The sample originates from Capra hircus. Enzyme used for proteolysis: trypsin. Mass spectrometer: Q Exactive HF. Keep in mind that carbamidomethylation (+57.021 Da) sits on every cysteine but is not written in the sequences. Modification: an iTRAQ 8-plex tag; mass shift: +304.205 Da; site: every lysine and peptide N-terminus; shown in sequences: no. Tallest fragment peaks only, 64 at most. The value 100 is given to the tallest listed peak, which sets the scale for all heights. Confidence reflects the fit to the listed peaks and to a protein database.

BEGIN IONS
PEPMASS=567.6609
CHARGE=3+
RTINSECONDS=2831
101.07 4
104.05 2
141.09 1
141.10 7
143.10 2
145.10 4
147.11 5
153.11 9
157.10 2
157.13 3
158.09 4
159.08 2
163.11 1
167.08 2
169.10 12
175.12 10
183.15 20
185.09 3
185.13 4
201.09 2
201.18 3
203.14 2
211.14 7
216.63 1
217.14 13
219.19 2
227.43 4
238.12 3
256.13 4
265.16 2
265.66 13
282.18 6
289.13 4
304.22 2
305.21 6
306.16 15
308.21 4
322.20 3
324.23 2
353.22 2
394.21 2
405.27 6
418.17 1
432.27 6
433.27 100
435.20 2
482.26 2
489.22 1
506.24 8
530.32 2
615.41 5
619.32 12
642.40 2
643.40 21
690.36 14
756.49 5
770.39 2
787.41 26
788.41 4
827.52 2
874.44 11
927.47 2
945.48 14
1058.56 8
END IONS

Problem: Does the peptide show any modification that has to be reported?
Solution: None.

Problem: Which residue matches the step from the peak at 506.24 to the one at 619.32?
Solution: Gap of 113.08 observed, consistent with residue mass 113.08 for leucine or isoleucine (L/I).

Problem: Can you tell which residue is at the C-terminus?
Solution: R = arginine.

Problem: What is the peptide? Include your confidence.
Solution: QPLLASPALAEMR
Confidence: 0.99

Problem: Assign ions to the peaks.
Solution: 175.12 y1, 306.16 y2, 435.20 y3, 506.24 y4, 619.32 y5, 690.36 y6, 787.41 y7, 394.21 y7 2+, 874.44 y8, 945.48 y9, 1058.56 y10, 433.27 b1, 530.32 b2, 643.40 b3, 756.49 b4, 827.52 b5, 158.09 y1-NH3, 289.13 y2-NH3, 418.17 y3-NH3, 489.22 y4-NH3, 770.39 y7-NH3, 927.47 y9-H2O, 405.27 a1, 615.41 a3, 141.10 int PA-CO, 157.10 int SP-CO, 157.13 int LA-CO, 159.08 int AS, 167.08 int SP-H2O, 169.10 int PA, 183.15 int PL-CO, 185.09 int SP, 185.13 int LA, 201.09 int AE, 211.14 int PL, 238.12 int ASP-H2O, 256.13 int ASP, 282.18 int PAL, 324.23 int PLL, 353.22 int PALA, 482.26 int PALAE, 101.07 immonium Q, 104.05 immonium M